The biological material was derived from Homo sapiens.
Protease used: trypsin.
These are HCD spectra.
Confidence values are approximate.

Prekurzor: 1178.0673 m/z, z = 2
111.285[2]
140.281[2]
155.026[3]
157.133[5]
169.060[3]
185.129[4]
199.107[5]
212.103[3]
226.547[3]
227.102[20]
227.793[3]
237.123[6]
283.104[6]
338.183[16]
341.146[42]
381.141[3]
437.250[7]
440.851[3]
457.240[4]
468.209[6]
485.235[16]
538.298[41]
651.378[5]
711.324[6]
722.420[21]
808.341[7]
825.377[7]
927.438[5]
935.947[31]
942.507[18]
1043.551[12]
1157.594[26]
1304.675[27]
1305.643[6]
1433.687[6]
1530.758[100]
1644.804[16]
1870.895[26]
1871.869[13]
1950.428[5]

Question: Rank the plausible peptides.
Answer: {"ALEGNPENPEFNTGYAITVYR": "99%"}

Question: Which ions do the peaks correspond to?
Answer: {"a(2)+": 157.133, "b(2)+": 185.129, "int. PE-CO": 199.107, "int. NP": 212.103, "int. PE": 227.102, "y(2)+": 338.183, "int. NPE": 341.146, "y(3)+": 437.250, "a(5)+": 457.240, "b(5)-NH3+": 468.209, "b(5)+": 485.235, "y(4)+": 538.298, "y(5)+": 651.378, "b(7)+": 711.324, "y(6)+": 722.420, "b(8)-NH3+": 808.341, "b(8)+": 825.377, "y(16)-NH3++": 927.438, "y(16)++": 935.947, "y(8)+": 942.507, "y(9)+": 1043.551, "y(10)+": 1157.594, "y(11)+": 1304.675, "y(13)+": 1530.758, "y(14)+": 1644.804, "y(16)+": 1870.895}

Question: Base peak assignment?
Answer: m/z 1530.758: y(13)+, the last 13 residues (PEFNTGYAITVYR), charge 1+.

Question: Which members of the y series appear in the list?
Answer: y2, y3, y4, y5, y6, y8, y9, y10, y11, y13, y14 and y16.